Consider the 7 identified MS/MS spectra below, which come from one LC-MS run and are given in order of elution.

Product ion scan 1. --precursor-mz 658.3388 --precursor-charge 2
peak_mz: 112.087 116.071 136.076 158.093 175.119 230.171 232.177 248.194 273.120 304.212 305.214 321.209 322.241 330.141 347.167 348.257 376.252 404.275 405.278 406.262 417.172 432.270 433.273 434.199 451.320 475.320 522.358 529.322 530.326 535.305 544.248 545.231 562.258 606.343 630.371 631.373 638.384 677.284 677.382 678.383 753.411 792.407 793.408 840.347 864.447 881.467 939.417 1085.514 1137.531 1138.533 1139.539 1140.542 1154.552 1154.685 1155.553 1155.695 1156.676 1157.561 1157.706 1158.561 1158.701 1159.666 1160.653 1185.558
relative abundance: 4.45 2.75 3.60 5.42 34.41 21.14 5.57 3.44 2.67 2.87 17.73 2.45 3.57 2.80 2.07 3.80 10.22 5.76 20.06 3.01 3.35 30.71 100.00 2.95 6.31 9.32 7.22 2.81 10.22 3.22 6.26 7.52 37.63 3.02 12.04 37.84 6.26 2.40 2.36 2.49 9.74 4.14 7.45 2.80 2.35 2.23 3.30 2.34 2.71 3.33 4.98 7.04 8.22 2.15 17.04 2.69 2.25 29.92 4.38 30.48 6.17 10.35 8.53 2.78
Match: [TMTpro]-AVYDQSGDR with an M+1 precursor (0.99)
Monoisotopic mass: 1313.6536 Da; Intensity explained: 30%; Precursor neutral mass: 1314.663 Da (M+1 peak); Residues the ladder does not order: G7-D8
Annotation:
175.119 → y1
347.167 → y3
434.199 → y4
562.258 → y5
677.284 → y6
840.347 → y7
939.417 → y8
376.252 → b1
475.320 → b2
638.384 → b3
753.411 → b4
881.467 → b5
1140.542 → b8
158.093 → y1-NH3
273.120 → y2-NH3
330.141 → y3-NH3
417.172 → y4-NH3
544.248 → y5-H2O
545.231 → y5-NH3
864.447 → b5-NH3
348.257 → a1
112.087 → R-NH3 immonium
136.076 → Y immonium
305.214 → whole tag

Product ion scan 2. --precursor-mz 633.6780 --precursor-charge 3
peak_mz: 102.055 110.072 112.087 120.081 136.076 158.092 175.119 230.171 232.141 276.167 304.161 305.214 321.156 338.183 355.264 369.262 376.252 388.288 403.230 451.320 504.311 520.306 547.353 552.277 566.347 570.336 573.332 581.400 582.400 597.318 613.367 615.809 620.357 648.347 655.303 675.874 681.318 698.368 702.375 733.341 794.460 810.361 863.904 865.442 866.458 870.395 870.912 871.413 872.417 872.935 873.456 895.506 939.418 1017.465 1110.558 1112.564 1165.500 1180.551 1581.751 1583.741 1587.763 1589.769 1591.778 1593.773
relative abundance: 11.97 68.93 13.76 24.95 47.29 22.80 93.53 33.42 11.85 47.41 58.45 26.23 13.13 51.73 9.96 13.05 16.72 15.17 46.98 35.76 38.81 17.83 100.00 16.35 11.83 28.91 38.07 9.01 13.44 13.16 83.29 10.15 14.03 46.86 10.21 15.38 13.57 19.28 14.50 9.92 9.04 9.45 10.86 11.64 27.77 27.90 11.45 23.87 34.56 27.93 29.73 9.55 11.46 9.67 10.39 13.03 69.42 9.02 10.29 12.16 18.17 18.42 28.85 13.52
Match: [TMTpro]-YETPAHTDIDK[TMTpro] with an M+1 precursor (0.90)
Monoisotopic mass: 1897.0078 Da; Intensity explained: 17%; Precursor neutral mass: 1898.012 Da (M+1 peak); Residues the ladder does not order: Y1-E2, P4-A5, D8-I9
Annotation:
451.320 → y1
566.347 → y2
794.460 → y4
895.506 → y5
597.318 → b2
698.368 → b3
866.458 → b5
102.055 → E immonium
110.072 → H immonium
136.076 → Y immonium
305.214 → whole tag

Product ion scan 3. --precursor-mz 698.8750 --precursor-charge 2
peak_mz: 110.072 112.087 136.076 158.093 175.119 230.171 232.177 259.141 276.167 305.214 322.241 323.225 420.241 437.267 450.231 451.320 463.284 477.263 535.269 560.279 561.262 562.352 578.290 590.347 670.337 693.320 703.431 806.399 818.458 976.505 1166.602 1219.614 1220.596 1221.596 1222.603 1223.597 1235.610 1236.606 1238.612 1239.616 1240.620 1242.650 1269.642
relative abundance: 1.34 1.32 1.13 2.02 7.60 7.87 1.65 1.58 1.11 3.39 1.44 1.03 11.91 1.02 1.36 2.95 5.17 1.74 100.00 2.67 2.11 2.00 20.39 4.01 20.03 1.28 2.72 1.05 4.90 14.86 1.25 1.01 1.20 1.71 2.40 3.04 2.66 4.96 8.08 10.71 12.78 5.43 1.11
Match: [TMTpro]-DGILDQSSTR with an M+1 precursor (0.99)
Monoisotopic mass: 1394.7326 Da; Intensity explained: 31%; Precursor neutral mass: 1395.735 Da (M+1 peak); Residues the ladder does not order: none
Annotation:
175.119 → y1
276.167 → y2
450.231 → y4
578.290 → y5
693.320 → y6
806.399 → y7
976.505 → y9
420.241 → b1
477.263 → b2
590.347 → b3
703.431 → b4
818.458 → b5
158.093 → y1-NH3
259.141 → y2-NH3
560.279 → y5-H2O
561.262 → y5-NH3
562.352 → a3
112.087 → R-NH3 immonium
305.214 → whole tag

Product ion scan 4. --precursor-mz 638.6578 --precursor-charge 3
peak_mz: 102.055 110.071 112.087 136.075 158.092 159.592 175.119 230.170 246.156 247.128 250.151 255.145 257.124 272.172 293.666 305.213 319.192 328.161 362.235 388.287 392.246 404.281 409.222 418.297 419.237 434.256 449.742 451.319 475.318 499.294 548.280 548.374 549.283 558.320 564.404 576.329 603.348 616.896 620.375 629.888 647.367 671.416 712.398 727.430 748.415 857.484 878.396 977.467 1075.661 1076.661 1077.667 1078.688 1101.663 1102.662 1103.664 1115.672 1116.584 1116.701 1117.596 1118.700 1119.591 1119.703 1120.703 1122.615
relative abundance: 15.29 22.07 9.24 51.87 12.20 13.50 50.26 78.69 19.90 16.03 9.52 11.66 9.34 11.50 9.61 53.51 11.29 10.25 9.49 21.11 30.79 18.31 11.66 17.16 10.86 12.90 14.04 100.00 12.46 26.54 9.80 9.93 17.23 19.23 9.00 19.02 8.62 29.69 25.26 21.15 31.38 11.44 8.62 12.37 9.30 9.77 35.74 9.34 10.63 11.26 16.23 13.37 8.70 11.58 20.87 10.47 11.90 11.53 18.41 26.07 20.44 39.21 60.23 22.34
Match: [TMTpro]-SPSATSTVSNEEFPR with an M+1 precursor (0.99)
Monoisotopic mass: 1911.9499 Da; Intensity explained: 27%; Precursor neutral mass: 1912.952 Da (M+1 peak); Residues the ladder does not order: P2-S3, S6-T7, S9-E11
Annotation:
175.119 → y1
272.172 → y2
419.237 → y3
548.280 → y4
878.396 → y7
977.467 → y8
392.246 → b1
576.329 → b3
647.367 → b4
748.415 → b5
158.092 → y1-NH3
255.145 → y2-NH3
558.320 → b3-H2O
102.055 → E immonium
112.087 → R-NH3 immonium
305.213 → whole tag
549.283 → y4 13C

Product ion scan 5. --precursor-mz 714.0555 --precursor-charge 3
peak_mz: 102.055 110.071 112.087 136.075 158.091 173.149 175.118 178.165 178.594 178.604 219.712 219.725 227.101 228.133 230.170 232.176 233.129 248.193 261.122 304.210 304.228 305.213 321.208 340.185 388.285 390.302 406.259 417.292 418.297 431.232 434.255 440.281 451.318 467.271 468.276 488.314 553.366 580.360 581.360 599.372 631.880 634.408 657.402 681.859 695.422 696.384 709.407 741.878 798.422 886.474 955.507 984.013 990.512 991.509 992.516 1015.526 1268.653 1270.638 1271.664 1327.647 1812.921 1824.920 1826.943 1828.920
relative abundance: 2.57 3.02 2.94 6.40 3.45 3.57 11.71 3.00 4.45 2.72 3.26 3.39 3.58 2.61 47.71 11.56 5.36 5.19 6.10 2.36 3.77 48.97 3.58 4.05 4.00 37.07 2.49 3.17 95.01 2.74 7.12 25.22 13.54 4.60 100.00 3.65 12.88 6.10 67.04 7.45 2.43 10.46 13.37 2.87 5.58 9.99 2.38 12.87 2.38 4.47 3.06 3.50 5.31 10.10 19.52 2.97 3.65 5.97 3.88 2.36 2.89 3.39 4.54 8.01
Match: [TMTpro]-EK[TMTpro]EEENDILQQR with an M+1 precursor (0.85) or other (0.15)
Monoisotopic mass: 2138.1465 Da; Intensity explained: 16%; Precursor neutral mass: 2139.145 Da (M+1 peak); Residues the ladder does not order: K2-E5, N6-D7
Annotation:
175.118 → y1
431.232 → y3
657.402 → y5
886.474 → y7
434.255 → b1
741.878 → b7(2+)
798.422 → b8(2+)
158.091 → y1-NH3
406.259 → a1
102.055 → E immonium
112.087 → R-NH3 immonium
305.213 → whole tag

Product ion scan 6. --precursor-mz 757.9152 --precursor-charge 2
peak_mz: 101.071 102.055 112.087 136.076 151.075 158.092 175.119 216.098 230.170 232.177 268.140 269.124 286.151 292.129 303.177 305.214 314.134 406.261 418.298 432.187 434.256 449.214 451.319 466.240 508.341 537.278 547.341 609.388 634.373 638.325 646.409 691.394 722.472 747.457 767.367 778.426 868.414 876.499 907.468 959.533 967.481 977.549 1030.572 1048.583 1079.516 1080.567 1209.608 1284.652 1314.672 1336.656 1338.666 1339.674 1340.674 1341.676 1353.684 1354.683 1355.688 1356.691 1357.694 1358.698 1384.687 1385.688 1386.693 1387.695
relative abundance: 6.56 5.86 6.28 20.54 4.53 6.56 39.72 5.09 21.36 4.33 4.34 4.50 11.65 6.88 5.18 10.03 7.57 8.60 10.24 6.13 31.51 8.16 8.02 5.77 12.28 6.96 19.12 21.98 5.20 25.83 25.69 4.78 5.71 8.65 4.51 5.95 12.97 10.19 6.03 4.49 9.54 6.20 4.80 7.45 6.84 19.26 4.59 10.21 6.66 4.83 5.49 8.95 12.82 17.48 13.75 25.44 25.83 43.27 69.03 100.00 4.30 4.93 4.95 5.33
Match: [TMTpro]-ELVTETAYQR with an M+1 precursor (0.99)
Monoisotopic mass: 1512.8109 Da; Intensity explained: 39%; Precursor neutral mass: 1513.816 Da (M+1 peak); Residues the ladder does not order: none
Annotation:
175.119 → y1
303.177 → y2
466.240 → y3
537.278 → y4
638.325 → y5
767.367 → y6
868.414 → y7
967.481 → y8
1080.567 → y9
434.256 → b1
547.341 → b2
646.409 → b3
747.457 → b4
876.499 → b5
977.549 → b6
1048.583 → b7
158.092 → y1-NH3
286.151 → y2-NH3
449.214 → y3-NH3
959.533 → b6-H2O
1030.572 → b7-H2O
406.261 → a1
101.071 → Q immonium
102.055 → E immonium
112.087 → R-NH3 immonium
136.076 → Y immonium
305.214 → whole tag

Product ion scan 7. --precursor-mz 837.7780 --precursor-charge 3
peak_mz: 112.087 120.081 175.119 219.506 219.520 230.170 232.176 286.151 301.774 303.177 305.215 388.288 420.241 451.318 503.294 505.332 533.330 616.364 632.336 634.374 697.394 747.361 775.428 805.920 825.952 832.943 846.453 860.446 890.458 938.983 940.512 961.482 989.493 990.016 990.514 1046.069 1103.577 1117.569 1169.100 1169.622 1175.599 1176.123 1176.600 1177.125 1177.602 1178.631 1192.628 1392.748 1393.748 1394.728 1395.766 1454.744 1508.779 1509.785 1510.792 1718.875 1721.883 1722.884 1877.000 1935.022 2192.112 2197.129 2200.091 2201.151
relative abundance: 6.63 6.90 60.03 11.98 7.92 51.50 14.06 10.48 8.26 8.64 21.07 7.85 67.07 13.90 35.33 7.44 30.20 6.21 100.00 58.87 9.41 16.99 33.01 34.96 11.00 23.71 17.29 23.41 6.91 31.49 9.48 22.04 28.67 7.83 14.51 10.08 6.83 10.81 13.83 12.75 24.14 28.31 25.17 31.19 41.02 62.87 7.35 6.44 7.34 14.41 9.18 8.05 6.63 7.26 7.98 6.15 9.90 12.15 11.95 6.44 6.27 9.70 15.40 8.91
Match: [TMTpro]-DITPDDK[TMTpro]QELDESLQR with an M+1 precursor (0.99)
Monoisotopic mass: 2509.3157 Da; Intensity explained: 51%; Precursor neutral mass: 2510.312 Da (M+1 peak); Residues the ladder does not order: S13-L14
Annotation:
175.119 → y1
303.177 → y2
503.294 → y4
632.336 → y5
747.361 → y6
860.446 → y7
989.493 → y8
775.428 → y10(2+)
832.943 → y11(2+)
890.458 → y12(2+)
938.983 → y13(2+)
420.241 → b1
533.330 → b2
634.374 → b3
846.453 → b5
961.482 → b6
697.394 → b7(2+)
825.952 → b9(2+)
286.151 → y2-NH3
616.364 → b3-H2O
505.332 → a2
112.087 → R-NH3 immonium
305.215 → whole tag

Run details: Sample organism: Arabidopsis thaliana. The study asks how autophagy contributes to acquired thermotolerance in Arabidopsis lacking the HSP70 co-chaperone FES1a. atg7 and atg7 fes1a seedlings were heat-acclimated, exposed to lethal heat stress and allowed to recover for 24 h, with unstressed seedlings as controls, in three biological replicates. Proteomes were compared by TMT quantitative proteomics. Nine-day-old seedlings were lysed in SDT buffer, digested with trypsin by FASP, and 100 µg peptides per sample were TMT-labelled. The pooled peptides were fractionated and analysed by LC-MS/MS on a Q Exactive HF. Experimental condition: material: seedlings; medium: MS solid medium. For digestion, trypsin was used. Tandem mass spectra were obtained on Q Exactive HF by means of HCD fragmentation.